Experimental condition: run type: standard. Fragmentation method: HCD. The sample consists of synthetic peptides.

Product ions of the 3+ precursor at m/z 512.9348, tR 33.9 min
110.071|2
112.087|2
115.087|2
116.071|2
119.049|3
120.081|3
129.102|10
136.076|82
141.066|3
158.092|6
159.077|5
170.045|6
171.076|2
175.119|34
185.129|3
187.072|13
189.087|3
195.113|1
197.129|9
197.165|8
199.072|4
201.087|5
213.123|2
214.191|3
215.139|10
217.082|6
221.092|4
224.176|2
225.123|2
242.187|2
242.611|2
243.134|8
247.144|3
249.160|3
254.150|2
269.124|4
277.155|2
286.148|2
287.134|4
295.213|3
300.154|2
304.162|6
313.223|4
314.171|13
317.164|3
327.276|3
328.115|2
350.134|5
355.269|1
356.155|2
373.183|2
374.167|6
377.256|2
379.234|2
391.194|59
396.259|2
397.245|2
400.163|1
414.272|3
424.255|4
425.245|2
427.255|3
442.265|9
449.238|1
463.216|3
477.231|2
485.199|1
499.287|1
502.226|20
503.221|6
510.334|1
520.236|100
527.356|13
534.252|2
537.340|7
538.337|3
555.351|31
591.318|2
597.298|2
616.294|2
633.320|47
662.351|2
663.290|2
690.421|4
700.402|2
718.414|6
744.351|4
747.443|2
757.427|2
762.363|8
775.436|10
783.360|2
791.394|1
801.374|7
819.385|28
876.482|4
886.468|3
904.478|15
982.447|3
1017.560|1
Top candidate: KLAELYGEIESER
How sure: high, 99%
PTMs: none | Theoretical neutral mass: 1535.7831 Da | Precursor error: -0.4 ppm | Explained intensity: 86% | Precursor neutral mass: 1535.783 Da | Order not fixed by the main ion series: K1-L2
Assignments: 520.236 -> y4, 136.076 -> imm. Y, 391.194 -> y3, 633.320 -> y5, 175.119 -> y1, 555.351 -> b5, 819.385 -> y7, 502.226 -> y4-H2O, 904.478 -> b8, 527.356 -> a5, 187.072 -> int(GE), 314.171 -> int(LAE), 215.139 -> int(EL-CO), 775.436 -> b7, 442.265 -> b4, 762.363 -> y6, 243.134 -> int(EL), 537.340 -> b5-H2O, 801.374 -> y7-H2O, 304.162 -> y2, 217.082 -> int(ES), 374.167 -> y3-NH3, 718.414 -> b6, 158.092 -> y1-NH3, 350.134 -> int(YGE), 159.077 -> int(GE-CO), 201.087 -> int(AE), 221.092 -> int(YG), 424.255 -> b4-H2O, 744.351 -> y6-H2O, 313.223 -> b3, 199.072 -> int(ES-H2O), 876.482 -> a8, 690.421 -> a6, 287.134 -> y2-NH3, 185.129 -> int(LA), 427.255 -> int(LAEL), 214.191 -> a2, 317.164 -> y5²⁺, 295.213 -> b3-H2O, 982.447 -> y8, 189.087 -> int(ES-CO), 414.272 -> a4, 249.160 -> int(LY-CO), 463.216 -> int(ELYG), 886.468 -> b8-H2O, 300.154 -> int(GEI), 477.231 -> int(AELY), 242.187 -> b2, 747.443 -> a7, 277.155 -> int(LY), 373.183 -> y3-H2O, 286.148 -> y2-H2O, 757.427 -> b7-H2O, 225.123 -> int(EL-H2O), 112.087 -> imm. R-NH3, 700.402 -> b6-H2O, 224.176 -> b2-H2O, 213.123 -> b4-NH3²⁺, 616.294 -> y5-NH3, 1017.560 -> b9